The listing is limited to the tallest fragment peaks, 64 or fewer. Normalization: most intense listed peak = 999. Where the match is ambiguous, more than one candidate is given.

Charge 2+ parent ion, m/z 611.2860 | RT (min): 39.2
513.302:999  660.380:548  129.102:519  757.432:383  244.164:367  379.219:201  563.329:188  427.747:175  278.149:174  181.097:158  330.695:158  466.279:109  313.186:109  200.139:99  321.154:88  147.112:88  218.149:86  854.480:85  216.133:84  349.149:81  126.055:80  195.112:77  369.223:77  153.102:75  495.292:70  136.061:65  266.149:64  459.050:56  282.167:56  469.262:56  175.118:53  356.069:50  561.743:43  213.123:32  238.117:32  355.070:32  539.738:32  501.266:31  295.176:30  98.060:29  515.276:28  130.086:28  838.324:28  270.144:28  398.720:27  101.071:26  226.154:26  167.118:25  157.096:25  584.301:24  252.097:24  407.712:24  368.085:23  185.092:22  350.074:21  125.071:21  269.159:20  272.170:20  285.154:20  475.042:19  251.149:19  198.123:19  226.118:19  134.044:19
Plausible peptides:
* EGT[Phospho]PPPPPPPR (99%)
Mods: phosphorylation on T3; Molecular formula: C52H81N14O18P; Theoretical neutral mass: 1220.5591 Da; Matched intensity: 34%; Bonds covered: 8 of 10; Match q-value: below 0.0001; Measured neutral mass: 1220.557 Da; Residues whose order the peaks leave open: E1-T3
Peak labels:
175.118: y1+
272.170: y2+
369.223: y3+
466.279: y4+
563.329: y5+
282.167: y5++
660.380: y6+
330.695: y6++
757.432: y7+
379.219: y7++
854.480: y8+
427.747: y8++
368.085: b3+
469.262: y9-H3PO4++
350.074: b3-H2O+

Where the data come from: Species in the dataset: Macaca mulatta and Rattus norvegicus. The sample: material: dorsolateral prefrontal cortex; time: 28.6 years of age; age group: aged; extract: heat-stable fraction, TiO2 phosphopeptide enrichment. enzyme=trypsin. Tandem mass spectra were obtained on Q Exactive.